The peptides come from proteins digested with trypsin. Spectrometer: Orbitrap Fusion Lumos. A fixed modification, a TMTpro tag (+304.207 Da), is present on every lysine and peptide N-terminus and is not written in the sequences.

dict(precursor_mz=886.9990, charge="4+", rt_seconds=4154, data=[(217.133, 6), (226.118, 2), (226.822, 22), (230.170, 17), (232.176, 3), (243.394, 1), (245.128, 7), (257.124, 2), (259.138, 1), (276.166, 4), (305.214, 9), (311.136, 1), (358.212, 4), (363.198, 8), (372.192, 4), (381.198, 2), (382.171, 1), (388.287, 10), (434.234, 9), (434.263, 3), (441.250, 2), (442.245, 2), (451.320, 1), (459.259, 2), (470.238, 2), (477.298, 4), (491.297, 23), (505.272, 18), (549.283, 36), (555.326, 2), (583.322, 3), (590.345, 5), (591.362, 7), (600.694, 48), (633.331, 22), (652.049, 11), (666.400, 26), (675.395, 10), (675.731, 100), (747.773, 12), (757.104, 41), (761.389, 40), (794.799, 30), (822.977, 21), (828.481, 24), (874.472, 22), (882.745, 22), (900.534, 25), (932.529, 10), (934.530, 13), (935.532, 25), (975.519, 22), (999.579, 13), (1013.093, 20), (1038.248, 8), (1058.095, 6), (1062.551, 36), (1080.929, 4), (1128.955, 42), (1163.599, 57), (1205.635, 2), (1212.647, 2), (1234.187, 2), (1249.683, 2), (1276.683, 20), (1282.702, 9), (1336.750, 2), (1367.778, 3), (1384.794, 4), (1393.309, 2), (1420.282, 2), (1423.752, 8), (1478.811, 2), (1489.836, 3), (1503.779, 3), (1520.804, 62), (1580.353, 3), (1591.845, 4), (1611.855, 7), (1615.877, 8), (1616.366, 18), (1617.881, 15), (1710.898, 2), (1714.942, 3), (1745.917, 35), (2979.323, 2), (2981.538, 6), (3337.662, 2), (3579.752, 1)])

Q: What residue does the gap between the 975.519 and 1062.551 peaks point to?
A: With a residue mass of 87.032, serine (S) matches the gap of 87.032.

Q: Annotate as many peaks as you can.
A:
m/z 276.166: y2+ +TR
m/z 363.198: y3+ +S
m/z 434.234: y4+ +A
m/z 505.272: y5+ +A
m/z 633.331: y6+ +Q
m/z 761.389: y7+ +Q
m/z 381.198: y7++
m/z 874.472: y8+ +L
m/z 975.519: y9+ +T
m/z 1062.551: y10+ +S
m/z 1163.599: y11+ +T
m/z 1276.683: y12+ +I
m/z 1423.752: y13+ +F
m/z 1520.804: y14+ +P
m/z 1591.845: y15+ +A
m/z 1745.917: y17+ +PG
m/z 1234.187: y21++
m/z 1282.702: y22++ +P
m/z 999.579: y23+++ +K
m/z 549.283: b2+ +ED
m/z 491.297: b3++ +K
m/z 590.345: b5++ +PT
m/z 900.534: b8++ +TSK
m/z 600.694: b8+++
m/z 652.049: b10+++ +PG
m/z 1013.093: b11++ +A
m/z 675.731: b11+++
m/z 757.104: b13+++ +PF
m/z 794.799: b14+++ +I
m/z 828.481: b15+++ +T
m/z 259.138: y2-NH3+
m/z 372.192: y7-H2O++
m/z 1503.779: y14-NH3+
m/z 1489.836: y23-H2O++
m/z 882.745: parent-NH3++++
m/z 217.133: internal PF-CO
m/z 226.118: internal PGA
m/z 245.128: internal PF
m/z 257.124: internal QQ
m/z 358.212: internal PFI
m/z 459.259: internal PFIT
m/z 470.238: internal PGAPF
m/z 583.322: internal PGAPFI
m/z 305.214: intact tag

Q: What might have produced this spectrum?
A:
* EDKPTTSKPGAPFITSTLQQAASTR [99%]

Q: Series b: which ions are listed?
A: b2, b3, b5, b8, b10, b11, b13, b14 and b15.